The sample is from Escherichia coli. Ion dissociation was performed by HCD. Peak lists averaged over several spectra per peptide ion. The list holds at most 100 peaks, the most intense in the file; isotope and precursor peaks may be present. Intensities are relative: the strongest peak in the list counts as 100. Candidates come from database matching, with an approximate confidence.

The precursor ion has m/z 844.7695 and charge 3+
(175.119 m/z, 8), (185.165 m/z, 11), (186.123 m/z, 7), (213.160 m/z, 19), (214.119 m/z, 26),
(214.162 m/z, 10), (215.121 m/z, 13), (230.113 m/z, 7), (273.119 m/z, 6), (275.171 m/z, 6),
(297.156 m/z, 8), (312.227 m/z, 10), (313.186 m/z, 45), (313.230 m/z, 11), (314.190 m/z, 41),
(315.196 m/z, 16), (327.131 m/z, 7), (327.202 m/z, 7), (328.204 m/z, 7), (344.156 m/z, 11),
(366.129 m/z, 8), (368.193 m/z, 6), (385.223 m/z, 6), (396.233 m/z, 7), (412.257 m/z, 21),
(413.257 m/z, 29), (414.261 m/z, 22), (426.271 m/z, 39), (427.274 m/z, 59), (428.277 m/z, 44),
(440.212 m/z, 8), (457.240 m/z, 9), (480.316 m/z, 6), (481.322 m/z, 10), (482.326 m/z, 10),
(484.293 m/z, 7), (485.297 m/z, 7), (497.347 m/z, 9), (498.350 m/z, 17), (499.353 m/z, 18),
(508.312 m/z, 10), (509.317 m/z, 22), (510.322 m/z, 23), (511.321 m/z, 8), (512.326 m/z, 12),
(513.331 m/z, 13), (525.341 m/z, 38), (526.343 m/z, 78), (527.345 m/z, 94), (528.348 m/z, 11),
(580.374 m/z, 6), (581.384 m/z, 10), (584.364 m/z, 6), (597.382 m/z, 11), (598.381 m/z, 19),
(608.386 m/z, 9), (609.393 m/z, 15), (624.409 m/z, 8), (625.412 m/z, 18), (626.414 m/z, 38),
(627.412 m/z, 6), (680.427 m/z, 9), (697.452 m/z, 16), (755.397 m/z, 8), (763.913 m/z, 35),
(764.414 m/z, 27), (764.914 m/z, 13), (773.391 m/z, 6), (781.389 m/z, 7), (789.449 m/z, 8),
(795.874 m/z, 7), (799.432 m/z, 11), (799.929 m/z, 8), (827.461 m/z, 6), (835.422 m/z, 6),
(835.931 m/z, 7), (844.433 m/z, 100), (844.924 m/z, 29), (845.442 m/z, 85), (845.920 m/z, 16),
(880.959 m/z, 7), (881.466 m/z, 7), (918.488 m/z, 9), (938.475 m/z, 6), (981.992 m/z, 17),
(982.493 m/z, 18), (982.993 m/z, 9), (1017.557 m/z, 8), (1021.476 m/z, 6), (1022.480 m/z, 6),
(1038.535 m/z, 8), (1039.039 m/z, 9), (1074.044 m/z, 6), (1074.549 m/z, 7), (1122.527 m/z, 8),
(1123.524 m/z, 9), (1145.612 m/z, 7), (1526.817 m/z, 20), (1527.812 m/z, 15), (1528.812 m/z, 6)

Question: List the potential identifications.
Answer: LNSAAISDYAPNGLQVEGKETVQK
Confidence: very strong
Also possible: none found

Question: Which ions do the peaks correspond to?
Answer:
y2	275.171
b3-H2O	297.156
b4-H2O	368.193
b5-NH3	440.212
b5	457.240
y14-NH3++	755.397
y14++	763.913
y14++ isotope	764.414
y14++ 2nd isotope	764.914
y7	789.449
y15++	799.432
y15++ isotope	799.929
y16++	880.959
y16++ isotope	881.466
y8	918.488
y17++	938.475
y18++	981.992
y18++ isotope	982.493
y18++ 2nd isotope	982.993
y9	1017.557
y19++	1038.535
y19++ isotope	1039.039
y20++	1074.044
y20++ isotope	1074.549
y10	1145.612
y14	1526.817
y14 isotope	1527.812
y14 2nd isotope	1528.812

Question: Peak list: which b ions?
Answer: b5.